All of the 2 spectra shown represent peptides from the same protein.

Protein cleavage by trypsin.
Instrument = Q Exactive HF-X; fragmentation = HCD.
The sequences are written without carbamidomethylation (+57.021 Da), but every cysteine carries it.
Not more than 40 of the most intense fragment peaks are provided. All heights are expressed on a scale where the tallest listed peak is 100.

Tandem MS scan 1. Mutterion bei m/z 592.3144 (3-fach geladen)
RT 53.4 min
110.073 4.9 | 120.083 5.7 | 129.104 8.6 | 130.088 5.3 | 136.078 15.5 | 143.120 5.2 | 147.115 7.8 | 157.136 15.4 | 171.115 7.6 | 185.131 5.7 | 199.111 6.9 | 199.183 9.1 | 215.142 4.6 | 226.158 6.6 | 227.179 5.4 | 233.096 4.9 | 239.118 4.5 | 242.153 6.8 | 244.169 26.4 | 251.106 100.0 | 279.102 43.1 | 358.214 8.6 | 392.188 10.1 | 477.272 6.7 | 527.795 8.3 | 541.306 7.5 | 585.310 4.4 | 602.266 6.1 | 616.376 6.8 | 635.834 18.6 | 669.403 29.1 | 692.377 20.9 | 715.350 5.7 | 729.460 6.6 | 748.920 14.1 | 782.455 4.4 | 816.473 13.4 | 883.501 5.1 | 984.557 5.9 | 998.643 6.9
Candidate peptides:
* DYLLTDTHFPTINPK (99%)
Ions assigned: y1 147.115 | y2 244.169 | y3 358.214 | y6 669.403 | y7 816.473 | y8++ 477.272 | y9++ 527.795 | y10++ 585.310 | y11++ 635.834 | y12++ 692.377 | y13++ 748.920 | b2 279.102 | b3 392.188 | y1-H2O 129.104 | y1-NH3 130.088 | y2-H2O 226.158 | a2 251.106 | int(PT-CO) 171.115 | int(PT) 199.111 | int(LL-CO) 199.183 | int(LT) 215.142 | int(LL) 227.179 | int(TH) 239.118 | imm. H 110.073 | imm. F 120.083 | imm. Y 136.078

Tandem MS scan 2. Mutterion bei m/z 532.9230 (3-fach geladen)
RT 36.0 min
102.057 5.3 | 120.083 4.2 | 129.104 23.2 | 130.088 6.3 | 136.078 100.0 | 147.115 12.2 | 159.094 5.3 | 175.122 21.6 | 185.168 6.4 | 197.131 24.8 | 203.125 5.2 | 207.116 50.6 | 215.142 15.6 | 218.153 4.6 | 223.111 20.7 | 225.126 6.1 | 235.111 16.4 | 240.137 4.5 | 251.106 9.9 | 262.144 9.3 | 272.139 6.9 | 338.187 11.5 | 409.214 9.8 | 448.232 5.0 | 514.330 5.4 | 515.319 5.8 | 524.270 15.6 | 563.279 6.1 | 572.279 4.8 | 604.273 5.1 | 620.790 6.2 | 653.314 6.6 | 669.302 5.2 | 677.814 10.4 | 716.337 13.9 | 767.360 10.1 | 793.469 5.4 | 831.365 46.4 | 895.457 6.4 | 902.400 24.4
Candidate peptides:
* ELNDTEKNEWYR (99%)
Ions assigned: y1 175.122 | y2 338.187 | y3 524.270 | y4 653.314 | y5 767.360 | y6 895.457 | y6++ 448.232 | y8++ 563.279 | y9++ 620.790 | y10++ 677.814 | y10-NH3++ 669.302 | b2-H2O 225.126 | a1 102.057 | a2 215.142 | imm. Y 136.078 | imm. W 159.094
Likely co-fragmented peptide: YADGSYFDK (2+), giving y1 147.115 | b2 235.111 | y2 262.144 | y3 409.214 | y4 572.279 | y6 716.337 | y7 831.365 | y8 902.400

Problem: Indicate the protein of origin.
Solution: Fructose-1,6-bisphosphatase class 3 (fbp, A0A2X0R7D9, Brochothrix thermosphacta).

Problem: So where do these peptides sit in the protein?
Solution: ELNDTEKNEWYR (101-112), DYLLTDTHFPTINPK (353-367).

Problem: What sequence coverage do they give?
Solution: The peptides cover 27 of the 656 residues, i.e. 4%.